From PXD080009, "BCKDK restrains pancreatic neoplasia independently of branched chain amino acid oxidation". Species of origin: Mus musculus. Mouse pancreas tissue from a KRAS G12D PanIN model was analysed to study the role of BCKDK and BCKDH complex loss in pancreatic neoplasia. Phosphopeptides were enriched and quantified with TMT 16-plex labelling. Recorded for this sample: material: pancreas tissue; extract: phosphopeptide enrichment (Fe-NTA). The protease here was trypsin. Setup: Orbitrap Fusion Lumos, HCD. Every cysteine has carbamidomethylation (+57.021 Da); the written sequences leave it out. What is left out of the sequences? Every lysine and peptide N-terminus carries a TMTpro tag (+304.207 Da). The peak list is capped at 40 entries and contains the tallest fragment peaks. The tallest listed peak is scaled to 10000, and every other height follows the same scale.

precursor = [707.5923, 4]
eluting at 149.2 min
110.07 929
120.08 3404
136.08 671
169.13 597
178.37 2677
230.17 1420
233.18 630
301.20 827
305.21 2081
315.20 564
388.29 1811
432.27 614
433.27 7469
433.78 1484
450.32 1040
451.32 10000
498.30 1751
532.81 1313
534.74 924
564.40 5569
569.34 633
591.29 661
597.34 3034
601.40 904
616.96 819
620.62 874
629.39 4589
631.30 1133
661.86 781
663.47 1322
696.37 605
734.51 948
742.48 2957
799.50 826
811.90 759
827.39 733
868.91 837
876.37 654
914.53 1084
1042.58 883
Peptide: QPVIGDQNS(+79.97)DS(+79.97)DEMLAVLK (99%)
Modifications: phosphorylation on S9 and phosphorylation on S11
Formula: C102[13C]14H195N25[15N]4O45P2S
Calculated mass: 2826.3409 Da
Mass error: -0.3 ppm
Intensity explained: 55%
Bonds covered: 10 of 18
Protein match: Transcriptional regulator ATRX (Atrx, Q61687)
Position in protein: 709-727
Residues whose order the peaks leave open: P2-V3, N8-L15
Ions assigned: {"451.32": "y1", "564.40": "y2", "663.47": "y3", "734.51": "y4", "433.27": "b1", "629.39": "b3", "742.48": "b4", "799.50": "b5", "914.53": "b6", "1042.58": "b7", "601.40": "a3", "305.21": "whole tag"}